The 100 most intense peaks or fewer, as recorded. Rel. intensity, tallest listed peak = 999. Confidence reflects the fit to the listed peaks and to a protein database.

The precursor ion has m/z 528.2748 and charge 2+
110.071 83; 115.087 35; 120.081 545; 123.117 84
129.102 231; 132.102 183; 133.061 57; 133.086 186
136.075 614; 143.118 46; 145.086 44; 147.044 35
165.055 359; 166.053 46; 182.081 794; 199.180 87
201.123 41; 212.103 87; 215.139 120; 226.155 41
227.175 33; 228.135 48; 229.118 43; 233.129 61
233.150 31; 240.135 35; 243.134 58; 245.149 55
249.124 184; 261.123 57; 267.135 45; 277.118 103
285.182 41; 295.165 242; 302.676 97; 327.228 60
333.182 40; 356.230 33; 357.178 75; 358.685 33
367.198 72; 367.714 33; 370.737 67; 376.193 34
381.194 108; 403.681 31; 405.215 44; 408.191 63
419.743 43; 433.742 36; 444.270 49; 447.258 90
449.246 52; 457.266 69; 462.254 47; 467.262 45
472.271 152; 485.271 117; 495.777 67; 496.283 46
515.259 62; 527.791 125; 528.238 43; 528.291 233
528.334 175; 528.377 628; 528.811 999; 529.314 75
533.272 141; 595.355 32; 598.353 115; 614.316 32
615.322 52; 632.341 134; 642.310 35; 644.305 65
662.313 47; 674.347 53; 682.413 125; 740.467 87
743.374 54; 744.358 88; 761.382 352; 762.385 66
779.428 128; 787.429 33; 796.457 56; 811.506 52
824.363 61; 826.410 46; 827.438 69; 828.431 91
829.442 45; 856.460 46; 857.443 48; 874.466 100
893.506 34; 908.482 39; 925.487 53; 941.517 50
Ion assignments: {"120.081": "Imm-F", "136.075": "Imm-Y", "182.081": "y1+", "201.123": "int. VE-CO", "215.139": "int. EL-CO", "228.135": "int. QV", "229.118": "int. VE", "243.134": "int. EL", "249.124": "a2+", "277.118": "b2+", "295.165": "y2+", "356.230": "int. KQV", "357.178": "int. QVE", "381.194": "b6++", "405.215": "b3+", "485.271": "int. EKQV", "515.259": "b4-H2O+", "533.272": "b4+", "632.341": "b5+", "743.374": "b6-H2O+", "744.358": "b6-NH3+", "761.382": "b6+", "762.385": "b6+ iso1", "779.428": "y6+", "856.460": "b7-H2O+", "857.443": "b7-NH3+", "874.466": "b7+"}
Sequence: FEKQVELY, probability 99%
PTMs: none; Formula: C50H74N10O15; Monoisotopic mass: 1054.5335 Da; Precursor mass error: +1.5 ppm; Explained intensity: 39%; Backbone bonds with an ion: 6 of 7; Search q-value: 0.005; Species: Homo sapiens; Precursor neutral mass: 1054.535 Da; Order not fixed by the main ion series: F1-E2
Probable second peptide in the scan: YPNPKPEVL/2 at m/z 528.79, with y1+ 132.102, b2+ 261.123, y4+ 457.266, y6+ 682.413, y7+ 796.457, b7+ 826.410, y8+ 893.506

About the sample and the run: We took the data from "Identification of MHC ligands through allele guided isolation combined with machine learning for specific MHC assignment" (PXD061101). Taxon: Homo sapiens. Experimental condition: strain: LP-1; material: cell line MHC class I immunopeptides; extract: 35% acetonitrile C18 elution. The samples were not digested with a protease. Data were collected with HCD fragmentation on Q Exactive.